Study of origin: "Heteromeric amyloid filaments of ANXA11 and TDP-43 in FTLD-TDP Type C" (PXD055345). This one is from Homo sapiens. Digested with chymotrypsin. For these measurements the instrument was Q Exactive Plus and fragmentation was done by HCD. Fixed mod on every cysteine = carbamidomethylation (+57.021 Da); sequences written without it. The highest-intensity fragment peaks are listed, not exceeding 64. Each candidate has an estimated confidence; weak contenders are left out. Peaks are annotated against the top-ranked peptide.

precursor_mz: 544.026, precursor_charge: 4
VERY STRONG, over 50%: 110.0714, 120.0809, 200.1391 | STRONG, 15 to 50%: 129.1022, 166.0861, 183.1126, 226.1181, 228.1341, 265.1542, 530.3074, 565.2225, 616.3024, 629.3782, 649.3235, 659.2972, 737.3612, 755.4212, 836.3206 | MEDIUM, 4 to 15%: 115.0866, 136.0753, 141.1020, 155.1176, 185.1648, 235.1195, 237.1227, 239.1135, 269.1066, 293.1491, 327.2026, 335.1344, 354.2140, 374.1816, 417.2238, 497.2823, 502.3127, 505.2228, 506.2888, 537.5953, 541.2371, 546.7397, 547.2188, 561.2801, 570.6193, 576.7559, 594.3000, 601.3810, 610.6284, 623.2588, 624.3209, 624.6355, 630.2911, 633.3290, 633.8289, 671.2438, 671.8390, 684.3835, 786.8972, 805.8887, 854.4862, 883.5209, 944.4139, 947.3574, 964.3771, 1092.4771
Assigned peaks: 166.0861 y_1; 237.1227 y_2; 374.1816 y_3; 505.2228 y_4; 836.3206 y_7; 964.3771 y_8; 1092.4771 y_9; 546.7397 y_9++; 659.2972 y_11++; 616.3024 y_15+++; 649.3235 y_16+++; 228.1341 b_2; 327.2026 b_3; 947.3574 y_8-NH3; 200.1391 a_2; 226.1181 int PQ; 269.1066 int MH; 354.2140 int PQK; 417.2238 int PRY; 530.3074 int PRYI; 755.4212 int PRYIPQ; 110.0714 imm(H); 120.0809 imm(F); 136.0753 imm(Y)
Match: NLVPRYIPQKQSEDMHAF (0.99)
Chemical formula: C97H149N27O28S | Share of listed intensity explained: 58% | Bonds covered: 10 of 17 | Precursor neutral mass: 2172.075 Da